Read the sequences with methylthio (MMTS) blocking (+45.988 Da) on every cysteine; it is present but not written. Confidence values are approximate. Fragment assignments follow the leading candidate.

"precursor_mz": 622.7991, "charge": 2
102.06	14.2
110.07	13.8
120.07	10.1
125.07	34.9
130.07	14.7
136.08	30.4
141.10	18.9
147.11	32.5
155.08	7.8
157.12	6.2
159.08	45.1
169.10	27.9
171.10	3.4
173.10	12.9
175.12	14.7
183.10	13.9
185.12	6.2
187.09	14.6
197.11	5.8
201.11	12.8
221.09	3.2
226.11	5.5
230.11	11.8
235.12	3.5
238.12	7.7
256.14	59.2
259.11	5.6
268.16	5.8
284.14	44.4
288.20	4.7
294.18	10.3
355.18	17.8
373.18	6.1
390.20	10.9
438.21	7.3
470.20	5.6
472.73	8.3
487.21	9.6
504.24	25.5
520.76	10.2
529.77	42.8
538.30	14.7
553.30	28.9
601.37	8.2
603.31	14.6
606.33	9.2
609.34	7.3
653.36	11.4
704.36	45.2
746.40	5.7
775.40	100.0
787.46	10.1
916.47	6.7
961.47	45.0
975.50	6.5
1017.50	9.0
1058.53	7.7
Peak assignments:
- y3, 390.20
- y4, 504.24
- y5, 603.31
- y6, 704.36
- y7, 775.40
- y8, 961.47
- y9, 1058.53
- y9++, 529.77
- b4, 470.20
- y4-NH3, 487.21
- y8-NH3++, 472.73
- y9-H2O++, 520.76
- int(APW), 355.18
- E immonium, 102.06
Candidate sequences:
#1 DAPWATVNNEK	99%
PTMs: none | Chemical formula: C54H81N15O19 | Theoretical neutral mass: 1243.5833 Da | Precursor error: +0.3 ppm | Matched intensity: 37% | From protein: Vigilin (HDLBP, A0A8V1A0C9) | Position in protein: 1309-1319 | Taxon: Gallus gallus | Precursor neutral mass: 1243.584 Da | Stretches of unproven order: D1-A2, N9-K11

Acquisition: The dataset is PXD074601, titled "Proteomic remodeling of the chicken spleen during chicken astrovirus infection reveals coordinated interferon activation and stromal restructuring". Sample: Gallus gallus. Sample details: strain: specific-pathogen-free White Leghorn; material: spleen; time: 4 days post-infection. The proteins were cleaved with trypsin. Mass spectrometer: Q Exactive.